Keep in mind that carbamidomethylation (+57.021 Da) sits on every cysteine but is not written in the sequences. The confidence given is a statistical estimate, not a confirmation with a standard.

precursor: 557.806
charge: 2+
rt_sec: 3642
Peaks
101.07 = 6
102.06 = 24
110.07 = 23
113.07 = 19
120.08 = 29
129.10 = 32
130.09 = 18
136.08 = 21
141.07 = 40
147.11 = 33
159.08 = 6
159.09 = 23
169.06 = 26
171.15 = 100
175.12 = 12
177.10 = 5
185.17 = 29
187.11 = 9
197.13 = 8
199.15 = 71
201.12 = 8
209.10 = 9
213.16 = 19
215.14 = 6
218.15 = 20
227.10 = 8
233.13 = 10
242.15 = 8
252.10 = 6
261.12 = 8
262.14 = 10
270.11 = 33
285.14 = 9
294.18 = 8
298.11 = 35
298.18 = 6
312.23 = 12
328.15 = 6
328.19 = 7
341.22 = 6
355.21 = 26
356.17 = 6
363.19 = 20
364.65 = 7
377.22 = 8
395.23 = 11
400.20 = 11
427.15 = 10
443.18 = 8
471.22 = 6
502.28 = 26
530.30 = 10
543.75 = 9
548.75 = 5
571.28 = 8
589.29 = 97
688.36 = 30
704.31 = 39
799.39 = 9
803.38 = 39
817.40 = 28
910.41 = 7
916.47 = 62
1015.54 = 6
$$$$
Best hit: VVIVDPETN(deam)K
Confidence: 0.99
Not ruled out: none close
Elemental formula: C49H83N11O18
Matched intensity: 52%
Annotated peaks: 102.06 = immonium E; 129.10 = y1-H2O+; 130.09 = y1-NH3+; 147.11 = y1+; 171.15 = a2+; 185.17 = internal VI-CO; 199.15 = b2+; 213.16 = internal VI; 227.10 = internal PE; 262.14 = y2+; 312.23 = b3+; 328.15 = internal PET; 328.19 = internal IVD; 363.19 = y3+; 443.18 = internal DPET; 571.28 = y5-H2O+; 589.29 = y5+; 704.31 = y6+; 803.38 = y7+; 916.47 = y8+; 1015.54 = y9+

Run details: In terms of species, the sample is from Homo sapiens. Sample conditions: material: saliva; clinical group: healthy. The peptides come from proteins digested with trypsin. Fragmentation by HCD.